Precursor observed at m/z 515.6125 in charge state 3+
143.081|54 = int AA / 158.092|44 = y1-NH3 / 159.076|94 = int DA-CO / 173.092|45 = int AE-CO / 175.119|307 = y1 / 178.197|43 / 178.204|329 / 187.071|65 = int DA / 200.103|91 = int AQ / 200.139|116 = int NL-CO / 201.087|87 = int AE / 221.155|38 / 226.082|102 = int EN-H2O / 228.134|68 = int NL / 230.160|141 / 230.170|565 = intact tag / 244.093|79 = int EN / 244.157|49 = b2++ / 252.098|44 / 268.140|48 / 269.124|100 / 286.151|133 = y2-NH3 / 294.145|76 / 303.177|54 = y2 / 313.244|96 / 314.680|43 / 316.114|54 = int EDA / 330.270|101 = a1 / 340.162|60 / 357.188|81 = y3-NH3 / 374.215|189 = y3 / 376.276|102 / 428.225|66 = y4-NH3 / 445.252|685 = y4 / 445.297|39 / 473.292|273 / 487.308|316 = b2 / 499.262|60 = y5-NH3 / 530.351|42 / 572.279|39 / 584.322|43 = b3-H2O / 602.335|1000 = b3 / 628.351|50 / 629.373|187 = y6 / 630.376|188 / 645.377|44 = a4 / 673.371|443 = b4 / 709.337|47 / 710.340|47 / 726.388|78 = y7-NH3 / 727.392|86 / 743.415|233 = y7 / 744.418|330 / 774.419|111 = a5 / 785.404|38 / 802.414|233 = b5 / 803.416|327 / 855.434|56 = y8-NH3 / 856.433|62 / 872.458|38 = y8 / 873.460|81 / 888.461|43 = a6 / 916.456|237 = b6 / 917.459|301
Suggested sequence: K[TMT6plex]EDAENLAAAQR [confident, 98%]
Mods: a TMT 6/10/11-plex tag on K1; Elemental formula: C61[13C]4H110N19[15N]O23; Monoisotopic mass: 1543.8157 Da; Precursor error: -0.0 ppm; Cleavages seen: 9 of 11; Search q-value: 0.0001; From protein: Brefeldin A-inhibited guanine nucleotide-exchange protein 1 (Arfgef1, G3X9K3); Location: 1640-1651; Taxon: Mus musculus; Precursor neutral mass: 1543.816 Da; Order taken from the database: K1-E2, L7-A8

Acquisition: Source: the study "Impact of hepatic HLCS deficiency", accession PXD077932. Sampled organism(s): Mus musculus. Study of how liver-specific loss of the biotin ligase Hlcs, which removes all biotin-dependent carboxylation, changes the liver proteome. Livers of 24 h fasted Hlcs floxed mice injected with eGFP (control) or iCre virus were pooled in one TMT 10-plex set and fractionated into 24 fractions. Proteins were proteolysed with trypsin. Note that the data were acquired on Orbitrap Fusion Lumos with HCD fragmentation.